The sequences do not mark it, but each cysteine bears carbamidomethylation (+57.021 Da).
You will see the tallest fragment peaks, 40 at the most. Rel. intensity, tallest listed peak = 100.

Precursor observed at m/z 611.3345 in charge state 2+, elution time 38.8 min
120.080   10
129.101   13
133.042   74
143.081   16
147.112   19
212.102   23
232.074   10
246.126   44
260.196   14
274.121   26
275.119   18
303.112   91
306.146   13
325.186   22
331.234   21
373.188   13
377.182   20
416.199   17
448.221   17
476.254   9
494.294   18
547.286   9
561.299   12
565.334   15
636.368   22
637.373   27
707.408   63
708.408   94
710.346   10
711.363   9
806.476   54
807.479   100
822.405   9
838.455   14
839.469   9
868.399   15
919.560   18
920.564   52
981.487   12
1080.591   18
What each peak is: 129.10 y(1)-H2O | 133.04 C(cam) immonium | 143.08 b(2) | 147.11 y(1) | 260.20 y(2) | 275.12 a(3) | 303.11 b(3) | 306.15 internal AAY | 331.23 y(3) | 373.19 internal CLV | 377.18 internal AAAY | 416.20 b(4) | 494.29 y(4) | 565.33 y(5) | 636.37 y(6) | 707.41 y(7) | 806.48 y(8) | 919.56 y(9)
Rank 1: AACLVAAAYALK
Estimated probability: 0.99
Modifications: only the fixed ones
Elemental formula: C55H92N14O15S
Mass error: -3.5 ppm
Intensity explained: 49%
Bond coverage: 10 of 11
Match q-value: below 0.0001
Protein: ATP-binding cassette sub-family D member 2 (Abcd2, Q61285)
Location: 23-34

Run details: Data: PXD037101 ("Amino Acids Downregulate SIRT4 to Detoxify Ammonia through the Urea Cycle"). The sample originates from Mus musculus. The sample: material: liver; extract: carbamyl-lysine peptide immunoenrichment. Digestion was done with trypsin. The fragmentation method was HCD, and the measurements were made on Orbitrap Fusion Lumos.